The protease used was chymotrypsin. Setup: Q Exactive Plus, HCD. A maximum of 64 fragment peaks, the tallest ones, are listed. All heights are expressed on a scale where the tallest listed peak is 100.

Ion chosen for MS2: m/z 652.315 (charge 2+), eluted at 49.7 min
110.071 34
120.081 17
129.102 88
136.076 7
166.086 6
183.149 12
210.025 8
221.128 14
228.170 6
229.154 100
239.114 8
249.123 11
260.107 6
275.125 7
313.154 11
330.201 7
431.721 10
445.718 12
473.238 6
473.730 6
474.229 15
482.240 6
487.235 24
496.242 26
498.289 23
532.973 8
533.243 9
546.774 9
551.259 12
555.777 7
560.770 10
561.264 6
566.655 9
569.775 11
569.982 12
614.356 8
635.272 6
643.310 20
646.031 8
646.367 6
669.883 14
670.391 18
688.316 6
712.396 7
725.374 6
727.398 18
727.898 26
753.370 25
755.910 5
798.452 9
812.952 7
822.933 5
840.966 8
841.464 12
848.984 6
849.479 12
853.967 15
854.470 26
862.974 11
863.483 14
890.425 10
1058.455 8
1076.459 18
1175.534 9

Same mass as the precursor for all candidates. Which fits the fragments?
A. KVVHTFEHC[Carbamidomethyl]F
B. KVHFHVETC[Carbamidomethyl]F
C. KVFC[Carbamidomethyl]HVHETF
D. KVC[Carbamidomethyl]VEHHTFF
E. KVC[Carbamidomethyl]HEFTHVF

KVC[Carbamidomethyl]VEHHTFF, option D. The matched b and y ions number 6 for A, 5 for B, 6 for C, 12 for D and 5 for E.

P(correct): 0.99
Annotation:
* 166.086 = y1
* 313.154 = y2
* 551.259 = y4
* 688.316 = y5
* 1076.459 = y8
* 1175.534 = y9
* 228.170 = b2
* 753.370 = b6
* 890.425 = b7
* 445.718 = b7^2
* 496.242 = b8^2
* 569.775 = b9^2
* 1058.455 = y8-H2O
* 487.235 = b8-H2O^2
* 560.770 = b9-H2O^2
* 561.264 = b9-NH3^2
* 725.374 = a6
* 643.310 = precursor-H2O^2
* 110.071 = Imm-H
* 120.081 = Imm-F